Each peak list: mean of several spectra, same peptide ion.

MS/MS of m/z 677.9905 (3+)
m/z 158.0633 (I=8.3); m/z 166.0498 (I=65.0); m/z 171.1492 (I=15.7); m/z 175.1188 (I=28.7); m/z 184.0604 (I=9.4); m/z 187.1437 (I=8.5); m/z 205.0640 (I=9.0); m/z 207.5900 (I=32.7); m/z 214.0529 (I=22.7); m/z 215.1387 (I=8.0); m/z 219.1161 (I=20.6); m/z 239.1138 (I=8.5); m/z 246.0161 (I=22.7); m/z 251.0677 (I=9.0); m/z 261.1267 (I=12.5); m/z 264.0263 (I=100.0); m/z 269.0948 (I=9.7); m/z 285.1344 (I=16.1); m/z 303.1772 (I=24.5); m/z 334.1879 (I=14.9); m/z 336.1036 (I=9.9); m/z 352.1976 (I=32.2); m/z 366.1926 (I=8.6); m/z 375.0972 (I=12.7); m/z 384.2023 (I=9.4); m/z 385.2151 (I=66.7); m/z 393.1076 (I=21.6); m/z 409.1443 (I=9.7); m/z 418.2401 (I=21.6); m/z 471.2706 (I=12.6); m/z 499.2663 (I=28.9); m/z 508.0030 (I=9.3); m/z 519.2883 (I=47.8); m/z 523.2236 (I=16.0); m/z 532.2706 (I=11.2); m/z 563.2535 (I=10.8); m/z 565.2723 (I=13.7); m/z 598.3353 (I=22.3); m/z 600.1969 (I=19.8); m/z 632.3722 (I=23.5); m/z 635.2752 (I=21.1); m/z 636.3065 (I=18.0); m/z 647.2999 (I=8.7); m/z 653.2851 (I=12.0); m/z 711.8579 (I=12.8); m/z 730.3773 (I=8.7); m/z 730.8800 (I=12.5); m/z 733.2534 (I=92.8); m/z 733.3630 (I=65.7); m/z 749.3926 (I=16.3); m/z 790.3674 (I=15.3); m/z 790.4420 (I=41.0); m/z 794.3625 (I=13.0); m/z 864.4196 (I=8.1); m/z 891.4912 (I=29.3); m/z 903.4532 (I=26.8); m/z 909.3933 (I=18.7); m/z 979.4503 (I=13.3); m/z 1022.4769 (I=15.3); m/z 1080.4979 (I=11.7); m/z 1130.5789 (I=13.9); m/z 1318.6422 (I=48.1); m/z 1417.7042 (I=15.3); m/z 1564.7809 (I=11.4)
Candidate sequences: {"ITHFVSSMGT(+79.97)TGTITGVSR": "likely", "ITHFVSS(+79.97)MGTTGTITGVSR": "unlikely"}
Too few site-determining ions to place the modification firmly.
Protein match: Cysteine synthase B (cysM, P16703); Protein positions: 166-184; Taxon: Escherichia coli
Assigned peaks for the first candidate:
175.1188: y1
187.1437: a2
215.1387: b2
334.1879: b3-H2O
352.1976: b3
384.2023: int HFV
418.2401: y4
471.2706: a4
499.2663: b4
519.2883: y5
598.3353: b5
632.3722: y6
790.4420: y8
891.4912: y9

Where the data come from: The sample was obtained from Escherichia coli. Peptides were fragmented with HCD.